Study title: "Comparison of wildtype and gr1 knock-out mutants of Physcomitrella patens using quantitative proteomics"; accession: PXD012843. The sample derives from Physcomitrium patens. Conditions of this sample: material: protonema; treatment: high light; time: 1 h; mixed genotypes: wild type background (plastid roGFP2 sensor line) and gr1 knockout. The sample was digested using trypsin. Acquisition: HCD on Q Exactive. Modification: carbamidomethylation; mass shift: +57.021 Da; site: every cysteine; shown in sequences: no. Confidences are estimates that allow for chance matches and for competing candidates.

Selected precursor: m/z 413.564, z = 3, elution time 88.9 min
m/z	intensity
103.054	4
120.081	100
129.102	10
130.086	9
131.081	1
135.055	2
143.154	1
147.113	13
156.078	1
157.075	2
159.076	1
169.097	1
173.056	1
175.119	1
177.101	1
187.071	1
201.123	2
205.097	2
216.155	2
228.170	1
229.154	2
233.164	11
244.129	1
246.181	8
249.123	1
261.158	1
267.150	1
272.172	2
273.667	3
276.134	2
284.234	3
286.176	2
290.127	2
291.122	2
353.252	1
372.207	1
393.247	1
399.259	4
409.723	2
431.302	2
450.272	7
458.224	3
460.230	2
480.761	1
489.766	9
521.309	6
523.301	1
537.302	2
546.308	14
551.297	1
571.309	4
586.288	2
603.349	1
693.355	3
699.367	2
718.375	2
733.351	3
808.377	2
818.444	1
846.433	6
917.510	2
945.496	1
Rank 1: LFGVVSDLFNK
Estimated confidence: very high
Chemical formula: C59H91N13O16
Calculated mass: 1237.6707 Da
Matched intensity: 60%
Backbone bonds with an ion: 5 of 10
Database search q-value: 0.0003
Protein: RING-type E3 ubiquitin transferase (LOC112286707, A0A2K1K1N8)
Position in protein: 220-230
Annotation: imm F (120.081), y1 (147.113), a2 (233.164), y1-H2O (129.102), y9++ (489.766), y1-NH3 (130.086), y4 (521.309), b7 (718.375), int. FG (205.097), int. VVS (286.176), int. FG-CO (177.101), b6 (603.349), y2++ (131.081), b2 (261.158), y9-H2O++ (480.761), y2-NH3 (244.129)